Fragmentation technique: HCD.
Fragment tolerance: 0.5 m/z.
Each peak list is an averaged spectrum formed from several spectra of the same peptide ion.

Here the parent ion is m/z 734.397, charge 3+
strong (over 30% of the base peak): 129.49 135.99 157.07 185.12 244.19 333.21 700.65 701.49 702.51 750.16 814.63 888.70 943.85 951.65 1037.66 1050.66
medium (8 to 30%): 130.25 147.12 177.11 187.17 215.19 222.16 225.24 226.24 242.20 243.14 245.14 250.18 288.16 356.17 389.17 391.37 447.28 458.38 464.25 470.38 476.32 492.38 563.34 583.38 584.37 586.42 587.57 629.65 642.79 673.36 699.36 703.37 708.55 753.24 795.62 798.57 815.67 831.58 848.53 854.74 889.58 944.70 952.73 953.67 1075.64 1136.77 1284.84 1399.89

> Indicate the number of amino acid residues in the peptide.
It has 19 residues.

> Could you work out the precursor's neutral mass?
2200.169 Da [(m/z − 1.00728) × 3].

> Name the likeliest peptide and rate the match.
1. LAIQNYVDAYVHIPNVFPK (99%)

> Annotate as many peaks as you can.
147.12 (y1+ +K), 244.19 (y2+ +P), 391.37 (y3+ +F), 701.49 (y6+ +PNV), 814.63 (y7+ +I), 951.65 (y8+ +H), 476.32 (y8++), 1050.66 (y9+ +V), 1284.84 (y11+ +AY), 642.79 (y11++), 1399.89 (y12+ +D), 700.65 (y12++), 750.16 (y13++ +V), 831.58 (y14++ +Y), 888.70 (y15++ +N), 673.36 (y17+++ +IQ), 185.12 (b2+ +LA), 226.24 (y2-H2O+), 586.42 (y5-H2O+), 157.07 (a2+), 135.99 (Imm-Y), 702.51 (y6+ M+1), 815.67 (y7+ M+1)